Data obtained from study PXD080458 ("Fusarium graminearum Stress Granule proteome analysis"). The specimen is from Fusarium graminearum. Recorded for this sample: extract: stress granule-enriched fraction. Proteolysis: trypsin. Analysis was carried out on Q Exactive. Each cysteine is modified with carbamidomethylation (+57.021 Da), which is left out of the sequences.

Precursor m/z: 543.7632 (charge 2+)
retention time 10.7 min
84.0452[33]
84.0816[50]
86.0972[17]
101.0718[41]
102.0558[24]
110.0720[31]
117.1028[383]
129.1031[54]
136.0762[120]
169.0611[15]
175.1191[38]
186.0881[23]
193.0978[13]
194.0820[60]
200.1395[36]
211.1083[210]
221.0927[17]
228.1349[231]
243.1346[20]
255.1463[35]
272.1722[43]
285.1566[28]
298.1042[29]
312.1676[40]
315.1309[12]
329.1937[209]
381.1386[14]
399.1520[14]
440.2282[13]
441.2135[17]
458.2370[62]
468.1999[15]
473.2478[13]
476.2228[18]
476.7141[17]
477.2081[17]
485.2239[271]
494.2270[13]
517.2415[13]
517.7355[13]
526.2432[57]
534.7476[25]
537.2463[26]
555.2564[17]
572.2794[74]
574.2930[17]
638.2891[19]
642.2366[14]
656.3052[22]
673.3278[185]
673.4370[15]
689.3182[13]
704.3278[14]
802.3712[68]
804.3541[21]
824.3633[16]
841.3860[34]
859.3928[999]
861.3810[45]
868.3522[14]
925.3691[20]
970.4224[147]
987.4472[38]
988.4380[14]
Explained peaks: {"175.12": "y1 +R", "272.17": "y2 +P", "329.19": "y3 +G", "458.24": "y4 +E", "572.28": "y5 +N", "673.33": "y6 +T", "802.37": "y7 +E", "859.39": "y8 +G", "987.45": "y9 +Q", "494.23": "y9++", "228.13": "b2 +VQ", "285.16": "b3 +G", "255.15": "y2-NH3", "312.17": "y3-NH3", "440.23": "y4-H2O", "441.21": "y4-NH3", "555.26": "y5-NH3", "656.31": "y6-NH3", "841.39": "y8-H2O", "970.42": "y9-NH3", "485.22": "y9-H2O++", "211.11": "b2-NH3", "200.14": "a2", "186.09": "internal QG", "315.13": "internal QGE", "84.05": "immonium E-H2O", "101.07": "immonium Q", "102.06": "immonium E"}
Top candidate: VQGETNEGPR [very strong, 99%]
Monoisotopic mass: 1085.5102 Da; Precursor mass error: +1.6 ppm; Explained intensity: 70%; Bond coverage: 9 of 9; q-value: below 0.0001; Protein match: Fe2OG dioxygenase domain-containing protein (FUG_LOCUS244972, A0A2H3FV83); Location: 289-298; Taxon: Gibberella zeae